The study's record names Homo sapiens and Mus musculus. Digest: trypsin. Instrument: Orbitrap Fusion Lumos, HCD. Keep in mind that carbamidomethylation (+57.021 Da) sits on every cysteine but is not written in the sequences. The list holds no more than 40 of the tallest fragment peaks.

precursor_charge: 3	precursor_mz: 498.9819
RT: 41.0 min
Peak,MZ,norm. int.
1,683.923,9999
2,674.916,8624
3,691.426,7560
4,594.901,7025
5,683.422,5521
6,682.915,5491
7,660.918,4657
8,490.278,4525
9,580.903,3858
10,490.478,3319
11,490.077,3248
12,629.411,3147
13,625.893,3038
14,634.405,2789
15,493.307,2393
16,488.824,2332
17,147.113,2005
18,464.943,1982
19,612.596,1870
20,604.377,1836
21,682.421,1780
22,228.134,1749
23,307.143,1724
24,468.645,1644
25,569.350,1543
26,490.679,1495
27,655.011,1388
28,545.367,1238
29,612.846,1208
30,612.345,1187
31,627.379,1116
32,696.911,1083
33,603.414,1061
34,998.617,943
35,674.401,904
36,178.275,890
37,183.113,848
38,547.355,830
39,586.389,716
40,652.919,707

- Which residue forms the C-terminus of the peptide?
  Lysine, written K.

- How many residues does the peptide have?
  12 amino acid residues.

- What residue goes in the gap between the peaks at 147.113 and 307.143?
  Taking the difference yields 160.030, in agreement with cysteine (C) with carbamidomethylation, residue mass 160.031.

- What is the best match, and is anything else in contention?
  LNIRPLLRLVCK
ID confidence: secure, 99%

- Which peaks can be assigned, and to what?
  674.916 -> b11++, 691.426 -> y11++, 594.901 -> b10++, 683.422 -> y11-NH3++ 13C, 682.915 -> y11-NH3++, 625.893 -> y10-NH3++, 634.405 -> y10++, 493.307 -> precursor-NH3+++, 488.824 -> b8++, 147.113 -> y1, 228.134 -> b2, 307.143 -> y2, 569.350 -> y9-NH3++, 545.367 -> b9++, 998.617 -> y8, 586.389 -> b10-NH3++

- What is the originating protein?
  116 kDa U5 small nuclear ribonucleoprotein component (EFTUD2, Q15029, Homo sapiens), residues 410 to 421; number of other genes with the same peptide: 1.

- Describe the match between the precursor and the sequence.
  +0.7 ppm, based on a calculated m/z of 498.9816.

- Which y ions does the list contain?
  y1, y2, y8, y10 and y11.

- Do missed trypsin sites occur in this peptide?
  1, after R8.